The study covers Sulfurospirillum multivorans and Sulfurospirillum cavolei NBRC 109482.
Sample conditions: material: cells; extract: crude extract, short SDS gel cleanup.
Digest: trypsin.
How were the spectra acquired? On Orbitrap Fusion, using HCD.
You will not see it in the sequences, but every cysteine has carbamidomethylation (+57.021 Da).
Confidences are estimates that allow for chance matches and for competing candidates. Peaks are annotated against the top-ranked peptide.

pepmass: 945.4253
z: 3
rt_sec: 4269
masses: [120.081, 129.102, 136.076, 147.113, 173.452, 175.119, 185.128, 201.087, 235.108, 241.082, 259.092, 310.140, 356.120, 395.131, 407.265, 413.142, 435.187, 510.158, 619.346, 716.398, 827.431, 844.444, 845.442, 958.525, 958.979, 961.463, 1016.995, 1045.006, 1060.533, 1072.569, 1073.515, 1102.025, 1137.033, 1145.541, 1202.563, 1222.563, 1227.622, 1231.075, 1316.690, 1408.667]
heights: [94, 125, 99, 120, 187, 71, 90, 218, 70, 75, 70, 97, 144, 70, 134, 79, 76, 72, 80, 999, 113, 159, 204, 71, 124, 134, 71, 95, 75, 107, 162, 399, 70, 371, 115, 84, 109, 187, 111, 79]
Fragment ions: 120.081 imm(F), 129.102 y1-H2O, 147.113 y1, 310.140 int(PPD), 356.120 b5-H2O, 407.265 y3, 413.142 b6-H2O, 619.346 y5, 716.398 y6, 827.431 y7-H2O, 844.444 y14^2, 845.442 y7, 958.525 y8, 958.979 y16^2, 1045.006 y18^2, 1072.569 y9, 1073.515 y19^2, 1102.025 y20^2, 1137.033 y21-NH3^2, 1145.541 y21^2, 1202.563 y22^2, 1222.563 y23-NH3^2, 1231.075 y23^2, 1316.690 y11
Putative peptide: N[+0.9840]GGGSGNSGGGDNDNRTPFNIEPPDFLK (0.98)
Modifications: deamidation on N1
Formula: C118H176N36O46
Theoretical neutral mass: 2833.2539 Da
Source protein: Membrane protease subunit, stomatin/prohibitin-like protein (SMUL_0240, A0AA86AKG7)
Protein positions: 13-40